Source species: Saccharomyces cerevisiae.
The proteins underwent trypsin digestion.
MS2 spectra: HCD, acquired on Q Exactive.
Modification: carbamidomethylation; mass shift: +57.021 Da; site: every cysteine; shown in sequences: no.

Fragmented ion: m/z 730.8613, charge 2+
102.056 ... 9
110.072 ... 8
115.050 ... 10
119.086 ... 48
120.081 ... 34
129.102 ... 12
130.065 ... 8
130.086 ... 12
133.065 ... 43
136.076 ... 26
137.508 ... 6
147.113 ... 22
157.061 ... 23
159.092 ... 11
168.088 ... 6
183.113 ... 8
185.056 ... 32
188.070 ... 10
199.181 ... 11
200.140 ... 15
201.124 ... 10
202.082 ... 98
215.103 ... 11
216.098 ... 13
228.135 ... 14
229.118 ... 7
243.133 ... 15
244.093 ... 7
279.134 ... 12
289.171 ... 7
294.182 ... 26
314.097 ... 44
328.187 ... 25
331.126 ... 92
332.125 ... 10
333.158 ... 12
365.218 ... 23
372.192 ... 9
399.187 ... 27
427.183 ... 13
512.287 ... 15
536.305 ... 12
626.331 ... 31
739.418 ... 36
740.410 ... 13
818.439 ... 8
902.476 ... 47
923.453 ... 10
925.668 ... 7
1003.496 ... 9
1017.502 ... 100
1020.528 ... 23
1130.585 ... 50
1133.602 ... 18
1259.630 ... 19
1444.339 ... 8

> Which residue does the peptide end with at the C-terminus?
Lysine, symbol K.

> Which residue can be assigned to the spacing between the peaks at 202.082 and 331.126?
Spacing 129.044 -> glutamate (E), residue mass 129.043.

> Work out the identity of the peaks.
102.056: imm(E), 120.081: imm(F), 129.102: y1-H2O, 130.086: y1-NH3, 136.076: imm(Y), 147.113: y1, 185.056: b2-NH3, 200.140: internal-LN-CO, 201.124: internal-LD-CO, 202.082: b2, 216.098: internal-NE-CO, 228.135: internal-LN, 229.118: internal-LD, 243.133: internal-EL, 244.093: internal-NE, 294.182: y2, 314.097: b3-NH3, 331.126: b3, 333.158: internal-NFA, 365.218: y3, 427.183: b4-NH3, 512.287: y4, 626.331: y5, 739.418: y6, 902.476: y7, 1017.502: y8, 1130.585: y9, 1259.630: y10

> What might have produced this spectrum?
#1 SNELDYLNFAFK: 99%

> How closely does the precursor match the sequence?
The calculated value is m/z 730.8564, and the resulting error is +6.6 ppm.

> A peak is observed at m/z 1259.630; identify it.
Identity of m/z 1259.630: y10 - the last 10 residues (ELDYLNFAFK), charge 1+.

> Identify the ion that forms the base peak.
The peak at m/z 1017.502 is y8: the last 8 residues (DYLNFAFK), charge 1+.